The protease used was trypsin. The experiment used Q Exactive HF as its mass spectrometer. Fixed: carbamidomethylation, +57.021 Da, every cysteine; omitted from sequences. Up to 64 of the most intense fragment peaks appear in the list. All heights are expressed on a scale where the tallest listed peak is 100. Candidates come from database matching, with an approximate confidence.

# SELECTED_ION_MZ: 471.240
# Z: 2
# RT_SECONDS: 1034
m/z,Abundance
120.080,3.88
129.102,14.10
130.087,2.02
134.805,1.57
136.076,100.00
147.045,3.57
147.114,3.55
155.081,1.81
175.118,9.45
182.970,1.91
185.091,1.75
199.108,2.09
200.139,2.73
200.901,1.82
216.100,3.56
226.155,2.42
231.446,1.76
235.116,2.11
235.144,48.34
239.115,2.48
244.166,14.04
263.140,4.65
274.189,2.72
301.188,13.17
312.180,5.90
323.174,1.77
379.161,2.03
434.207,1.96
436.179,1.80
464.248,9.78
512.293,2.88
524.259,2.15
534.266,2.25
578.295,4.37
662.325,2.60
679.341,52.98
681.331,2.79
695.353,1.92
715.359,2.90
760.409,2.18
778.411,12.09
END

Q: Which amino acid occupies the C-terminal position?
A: Lysine (K)

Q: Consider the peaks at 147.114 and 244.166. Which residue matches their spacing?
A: Subtraction gives 97.052, which matches the residue mass of proline (P) (97.053).

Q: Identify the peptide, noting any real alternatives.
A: YVTNYGPK
Conf.: high

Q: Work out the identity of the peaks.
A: y1-H2O = 129.102 | y1-NH3 = 130.087 | immonium Y = 136.076 | y1 = 147.114 | internal GP = 155.081 | internal TN = 216.100 | y2-H2O = 226.155 | a2 = 235.144 | y2 = 244.166 | b2 = 263.140 | y3 = 301.188 | internal TNY = 379.161 | y4 = 464.248 | y5 = 578.295 | y6 = 679.341 | y7 = 778.411